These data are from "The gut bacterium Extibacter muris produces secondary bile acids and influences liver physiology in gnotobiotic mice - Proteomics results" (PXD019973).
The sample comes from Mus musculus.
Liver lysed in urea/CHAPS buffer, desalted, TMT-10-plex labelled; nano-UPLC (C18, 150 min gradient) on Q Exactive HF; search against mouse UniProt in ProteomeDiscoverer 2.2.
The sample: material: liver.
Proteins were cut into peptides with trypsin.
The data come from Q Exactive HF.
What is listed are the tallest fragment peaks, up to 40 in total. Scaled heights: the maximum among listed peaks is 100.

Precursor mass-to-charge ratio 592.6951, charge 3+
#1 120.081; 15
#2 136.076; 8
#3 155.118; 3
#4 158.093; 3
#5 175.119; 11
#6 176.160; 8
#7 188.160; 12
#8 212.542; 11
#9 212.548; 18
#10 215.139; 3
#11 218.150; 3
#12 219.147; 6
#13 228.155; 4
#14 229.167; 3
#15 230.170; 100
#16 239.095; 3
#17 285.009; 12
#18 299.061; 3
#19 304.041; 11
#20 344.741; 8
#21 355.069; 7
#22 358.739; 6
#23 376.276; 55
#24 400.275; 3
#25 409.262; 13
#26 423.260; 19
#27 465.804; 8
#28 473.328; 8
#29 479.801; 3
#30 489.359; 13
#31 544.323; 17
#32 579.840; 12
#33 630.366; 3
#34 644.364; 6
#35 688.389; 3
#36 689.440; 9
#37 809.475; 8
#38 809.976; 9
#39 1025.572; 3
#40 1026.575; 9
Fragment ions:
376.276 → y1
489.359 → y2
689.440 → y4
358.739 → b2^2+
423.260 → b3^2+
479.801 → b4^2+
544.323 → b5^2+
579.840 → b6^2+
644.364 → b7^2+
230.170 → cleaved tag
Candidate peptides: {"[+229.1629]-K[+229.1629]EEIEAEIK[+229.1629]": "99%"}
Elemental formula: C71[13C]12H141N14[15N]3O24; Monoisotopic mass: 1775.0649 Da; Share of listed intensity explained: 52%; Backbone bonds with an ion: 7 of 8; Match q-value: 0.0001; Protein match: 26S proteasome non-ATPase regulatory subunit 9 (Psmd9, Q9CR00); Residues: 30-38; Precursor neutral mass: 1775.063 Da; Residues the ladder does not order: K1-E2